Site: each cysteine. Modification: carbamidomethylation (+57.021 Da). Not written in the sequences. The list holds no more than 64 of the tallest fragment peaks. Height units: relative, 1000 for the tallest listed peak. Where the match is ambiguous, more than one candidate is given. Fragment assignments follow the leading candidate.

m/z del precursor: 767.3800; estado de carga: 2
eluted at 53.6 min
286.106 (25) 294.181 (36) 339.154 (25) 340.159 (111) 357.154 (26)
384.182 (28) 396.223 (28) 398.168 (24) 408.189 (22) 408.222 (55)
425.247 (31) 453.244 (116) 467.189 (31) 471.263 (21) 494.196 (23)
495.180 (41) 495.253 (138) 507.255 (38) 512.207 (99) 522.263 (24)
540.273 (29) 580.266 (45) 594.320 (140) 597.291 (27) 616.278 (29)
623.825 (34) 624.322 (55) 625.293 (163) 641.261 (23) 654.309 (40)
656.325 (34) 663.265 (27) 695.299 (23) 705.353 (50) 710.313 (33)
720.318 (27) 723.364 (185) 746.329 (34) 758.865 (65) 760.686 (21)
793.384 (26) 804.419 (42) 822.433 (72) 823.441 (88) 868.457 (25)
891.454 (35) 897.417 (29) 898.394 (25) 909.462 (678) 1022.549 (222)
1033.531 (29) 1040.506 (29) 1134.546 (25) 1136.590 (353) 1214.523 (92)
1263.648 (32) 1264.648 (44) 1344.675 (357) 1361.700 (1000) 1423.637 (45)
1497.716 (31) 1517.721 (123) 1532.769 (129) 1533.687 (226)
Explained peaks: 294.181 -> y2 +FK, 408.222 -> y3 +N, 495.253 -> y4 +S, 594.320 -> y5 +V, 723.364 -> y6 +E, 822.433 -> y7 +V, 909.462 -> y8 +S, 1022.549 -> y9 +L, 1136.590 -> y10 +N, 1264.648 -> y11 +Q, 1361.700 -> y12 +P, 398.168 -> b4, 512.207 -> b5 +N, 625.293 -> b6 +L, 705.353 -> y6-H2O, 804.419 -> y7-H2O, 891.454 -> y8-H2O, 623.825 -> y11-H2O^2+, 1344.675 -> y12-NH3, 494.196 -> b5-H2O, 495.180 -> b5-NH3, 695.299 -> b7-NH3, 793.384 -> b8-H2O, 758.865 -> parent-NH3^2+, 340.159 -> internal-PQN, 453.244 -> internal-PQNL, 540.273 -> internal-PQNLS
Candidate: GDPQNLSVEVSNFK
Confidence: firm
Molecular formula: C66H104N18O24
Monoisotopic mass: 1532.7471 Da
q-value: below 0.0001
Measured neutral mass: 1532.745 Da
Order not fixed by the main ion series: G1-D2, F13-K14

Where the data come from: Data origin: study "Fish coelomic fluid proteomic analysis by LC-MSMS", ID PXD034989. Cleavage enzyme: trypsin. Spectra were acquired on timsTOF Pro.